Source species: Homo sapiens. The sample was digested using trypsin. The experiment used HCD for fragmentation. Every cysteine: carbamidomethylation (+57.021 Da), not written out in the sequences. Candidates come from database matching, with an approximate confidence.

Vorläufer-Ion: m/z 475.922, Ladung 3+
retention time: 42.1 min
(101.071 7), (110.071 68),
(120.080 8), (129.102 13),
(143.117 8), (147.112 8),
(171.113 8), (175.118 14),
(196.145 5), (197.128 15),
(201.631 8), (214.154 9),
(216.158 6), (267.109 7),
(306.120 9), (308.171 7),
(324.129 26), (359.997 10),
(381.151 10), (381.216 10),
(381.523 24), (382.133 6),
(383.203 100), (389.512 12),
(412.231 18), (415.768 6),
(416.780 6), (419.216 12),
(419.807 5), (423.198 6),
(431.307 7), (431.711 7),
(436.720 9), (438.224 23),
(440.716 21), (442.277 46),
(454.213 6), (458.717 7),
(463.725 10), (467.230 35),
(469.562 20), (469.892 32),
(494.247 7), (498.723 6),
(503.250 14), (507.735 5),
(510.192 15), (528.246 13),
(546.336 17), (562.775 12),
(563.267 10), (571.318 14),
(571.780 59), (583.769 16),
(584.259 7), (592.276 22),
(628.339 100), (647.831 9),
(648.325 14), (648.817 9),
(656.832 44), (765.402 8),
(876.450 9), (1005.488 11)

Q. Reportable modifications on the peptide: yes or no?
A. Yes. Mods: deamidation on N9.

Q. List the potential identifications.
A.
- LGIHEDSQN[Deamidated]RKK | fairly high, 90%

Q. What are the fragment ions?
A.
y1: 147.112
y3: 431.307
y3^2+: 216.158
y4: 546.336
y6^2+: 381.216
y7: 876.450
y8: 1005.488
y8^2+: 503.250
y9^2+: 571.780
y9^3+: 381.523
y10^3+: 419.216
y11^2+: 656.832
y11^3+: 438.224
b2: 171.113
y1-18: 129.102
y8-18^2+: 494.247
y9-18^2+: 562.775
y9-17^2+: 563.267
y11-18^2+: 647.831
y11-17^2+: 648.325
a2: 143.117
int GIH: 308.171
int HED: 382.133
imm Q: 101.071
imm H: 110.071